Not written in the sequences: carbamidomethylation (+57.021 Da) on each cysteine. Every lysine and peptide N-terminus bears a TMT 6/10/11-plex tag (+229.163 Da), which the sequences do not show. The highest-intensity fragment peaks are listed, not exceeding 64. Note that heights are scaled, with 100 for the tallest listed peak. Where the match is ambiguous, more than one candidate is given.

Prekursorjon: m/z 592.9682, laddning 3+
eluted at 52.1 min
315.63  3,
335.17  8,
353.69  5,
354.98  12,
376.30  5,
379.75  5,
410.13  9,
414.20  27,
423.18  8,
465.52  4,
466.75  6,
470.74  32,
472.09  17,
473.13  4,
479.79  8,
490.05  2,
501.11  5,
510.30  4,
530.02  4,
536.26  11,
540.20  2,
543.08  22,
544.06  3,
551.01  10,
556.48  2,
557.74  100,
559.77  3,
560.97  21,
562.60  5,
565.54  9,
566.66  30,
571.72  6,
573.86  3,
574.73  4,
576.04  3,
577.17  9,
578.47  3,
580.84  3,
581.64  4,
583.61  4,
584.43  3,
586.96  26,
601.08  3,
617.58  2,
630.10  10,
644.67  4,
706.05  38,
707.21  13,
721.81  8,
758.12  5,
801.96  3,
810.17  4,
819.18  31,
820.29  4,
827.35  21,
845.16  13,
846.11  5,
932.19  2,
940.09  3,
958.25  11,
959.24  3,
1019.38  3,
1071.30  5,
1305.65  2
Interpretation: AEAEQSILYAHCR 99%
Modifications: only the fixed ones; Molecular formula: C73[13C]4H122N21[15N]O24S; Monoisotopic mass: 1775.8828 Da; Mass error: +0.0 ppm; Matched intensity: 56%; Bond coverage: 9 of 12; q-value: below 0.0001; From protein: Zinc finger ZZ-type and EF-hand domain-containing protein 1 (Zzef1, Q5SSH7); Organism: Mus musculus; Precursor neutral mass: 1775.883 Da; Order taken from the database: A1-A3, C12-R13
Peak assignments:
472.09: y3
543.08: y4
706.05: y5
819.18: y6
410.13: y6²⁺
932.19: y7
466.75: y7²⁺
1019.38: y8
510.30: y8²⁺
501.11: b3
630.10: b4
758.12: b5
845.16: b6
423.18: b6²⁺
958.25: b7
479.79: b7²⁺
1071.30: b8
536.26: b8²⁺
617.58: b9²⁺
1305.65: b10
721.81: b11²⁺
827.35: b6-H2O
414.20: b6-H2O²⁺
470.74: b7-H2O²⁺
565.54: y9-NH3²⁺ or y9-H2O²⁺
586.96: p-H2O³⁺
544.06: y4 M+1
707.21: y5 M+1
820.29: y6 M+1
846.11: b6 M+1
959.24: b7 M+1

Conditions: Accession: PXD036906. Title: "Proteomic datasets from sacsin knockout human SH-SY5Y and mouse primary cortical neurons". Origin (species): Mus musculus. Digested with trypsin. Precursors were fragmented using CID. The fragment scans are low resolution (about ±0.5 m/z).